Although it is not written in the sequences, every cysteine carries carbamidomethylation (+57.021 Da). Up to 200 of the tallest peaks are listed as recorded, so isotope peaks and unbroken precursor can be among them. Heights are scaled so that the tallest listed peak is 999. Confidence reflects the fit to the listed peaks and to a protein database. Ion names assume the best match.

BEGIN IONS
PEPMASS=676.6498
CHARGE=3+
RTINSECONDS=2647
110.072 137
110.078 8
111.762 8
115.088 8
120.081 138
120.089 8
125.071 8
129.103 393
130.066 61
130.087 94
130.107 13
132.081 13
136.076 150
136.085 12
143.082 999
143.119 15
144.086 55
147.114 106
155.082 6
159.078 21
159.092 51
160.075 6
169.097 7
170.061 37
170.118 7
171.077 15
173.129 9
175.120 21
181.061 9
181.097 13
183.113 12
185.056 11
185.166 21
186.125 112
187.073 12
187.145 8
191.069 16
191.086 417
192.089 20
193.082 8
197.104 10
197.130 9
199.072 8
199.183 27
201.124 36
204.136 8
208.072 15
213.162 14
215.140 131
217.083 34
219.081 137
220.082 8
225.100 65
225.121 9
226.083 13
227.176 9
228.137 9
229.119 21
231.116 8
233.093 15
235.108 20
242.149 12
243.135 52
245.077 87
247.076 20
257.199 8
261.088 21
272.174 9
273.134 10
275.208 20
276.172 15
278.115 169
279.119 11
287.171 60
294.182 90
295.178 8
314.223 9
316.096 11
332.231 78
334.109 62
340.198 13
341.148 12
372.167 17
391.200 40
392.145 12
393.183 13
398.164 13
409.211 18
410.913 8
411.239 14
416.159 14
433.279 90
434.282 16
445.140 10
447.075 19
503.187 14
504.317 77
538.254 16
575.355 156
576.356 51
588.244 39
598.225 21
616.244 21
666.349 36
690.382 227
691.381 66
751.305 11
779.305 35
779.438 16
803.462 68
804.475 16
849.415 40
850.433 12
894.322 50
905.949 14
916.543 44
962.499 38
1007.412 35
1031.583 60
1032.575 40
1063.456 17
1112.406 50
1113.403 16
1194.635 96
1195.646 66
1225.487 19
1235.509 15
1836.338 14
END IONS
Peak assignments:
ion	m/z
y1	147.11
y2	275.21
y3	332.23
y4	433.28
y5	504.32
y6	575.36
y7	690.38
y8	803.46
y9	916.54
y10	1031.58
y11	1194.64
y12(2+)	666.35
b2	219.08
b3	334.11
b9	1112.41
b10	1225.49
y1-H2O	129.10
y1-NH3	130.09
y2-H2O	257.20
b3-H2O	316.10
b4-H2O	445.14
a2	191.09
int(AA-CO)	115.09
int(AA)	143.08
int(TG)	159.08
int(GK)	186.13
int(DA)	187.07
int(SH-CO)	197.10
int(LL-CO)	199.18
int(DL-CO)	201.12
int(DE-CO)	217.08
int(SH)	225.10
int(LL)	227.18
int(DL)	229.12
int(FS)	235.11
int(DE)	245.08
int(MD)	247.08
int(TGK)	287.17
int(FSH)	372.17
int(DEF)	392.15
int(HYD)	416.16
int(SHYD)	503.19
immonium H	110.07
immonium F	120.08
immonium Y	136.08
y1-H2O 13C	130.11
int(AA) 13C	144.09
a2 13C	192.09
b2 13C	220.08
y4 13C	434.28
y6 13C	576.36
y7 13C	691.38
b9 13C	1113.40
y11 13C	1195.65
Peptide call: SMDEFSHYDLLDAATGKK (confidence 99%)
PTMs: none
Molecular formula: C88H134N22O31S
Calculated monoisotopic mass: 2026.9306 Da
Error: -1.5 ppm
Cleavages seen: 14 of 17
Protein's organism: Homo sapiens

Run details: Material from Homo sapiens was analysed. Precursor fragmentation: HCD.